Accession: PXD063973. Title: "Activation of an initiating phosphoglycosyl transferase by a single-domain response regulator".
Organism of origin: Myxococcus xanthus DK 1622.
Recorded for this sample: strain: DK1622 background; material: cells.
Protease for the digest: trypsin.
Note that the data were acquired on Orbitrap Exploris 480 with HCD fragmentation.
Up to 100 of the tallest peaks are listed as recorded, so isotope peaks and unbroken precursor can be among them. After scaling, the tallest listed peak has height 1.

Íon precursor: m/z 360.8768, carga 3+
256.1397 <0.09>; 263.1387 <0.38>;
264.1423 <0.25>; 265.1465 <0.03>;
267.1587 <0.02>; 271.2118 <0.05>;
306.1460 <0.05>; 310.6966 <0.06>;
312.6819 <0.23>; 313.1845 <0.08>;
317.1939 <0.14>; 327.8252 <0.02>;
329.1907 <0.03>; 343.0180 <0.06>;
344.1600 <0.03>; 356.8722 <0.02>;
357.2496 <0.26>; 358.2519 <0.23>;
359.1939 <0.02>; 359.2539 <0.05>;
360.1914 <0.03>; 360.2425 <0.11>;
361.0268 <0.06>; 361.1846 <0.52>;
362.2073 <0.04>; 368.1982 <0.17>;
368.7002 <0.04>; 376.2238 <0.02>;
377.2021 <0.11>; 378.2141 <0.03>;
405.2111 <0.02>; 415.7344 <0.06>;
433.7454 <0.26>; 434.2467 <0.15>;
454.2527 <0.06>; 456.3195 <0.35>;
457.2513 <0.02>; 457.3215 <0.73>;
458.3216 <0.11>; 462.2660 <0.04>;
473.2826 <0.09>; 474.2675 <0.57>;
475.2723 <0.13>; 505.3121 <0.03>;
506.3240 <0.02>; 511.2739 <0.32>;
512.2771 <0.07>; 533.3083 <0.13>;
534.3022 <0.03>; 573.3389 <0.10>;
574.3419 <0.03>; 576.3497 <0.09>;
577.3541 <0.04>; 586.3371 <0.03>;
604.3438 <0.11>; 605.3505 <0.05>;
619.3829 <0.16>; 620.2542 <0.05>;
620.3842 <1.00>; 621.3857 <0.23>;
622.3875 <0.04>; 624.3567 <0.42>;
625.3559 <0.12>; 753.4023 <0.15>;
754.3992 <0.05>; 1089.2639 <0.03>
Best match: TILELGHAAR - high
Calculated mass: 1079.6087 Da; Cleavages seen: 6 of 9; Protein match: PatA-like N-terminal domain-containing protein (MXAN_5196, Q1D1X4); Location: 289-298; Neutral mass: 1079.609 Da; Order not shown by the fragments: T1-I2, A8-R10
Ions assigned: 317.1939 [y3], 454.2527 [y4], 511.2739 [y5], 256.1397 [y5^2+], 624.3567 [y6], 312.6819 [y6^2+], 753.4023 [y7], 377.2021 [y7^2+], 433.7454 [y8^2+], 368.1982 [y7-H2O^2+], 313.1845 [y6^2+ isotope], 368.7002 [y7-H2O^2+ isotope], 434.2467 [y8^2+ isotope], 512.2771 [y5 isotope], 625.3559 [y6 isotope], 754.3992 [y7 isotope]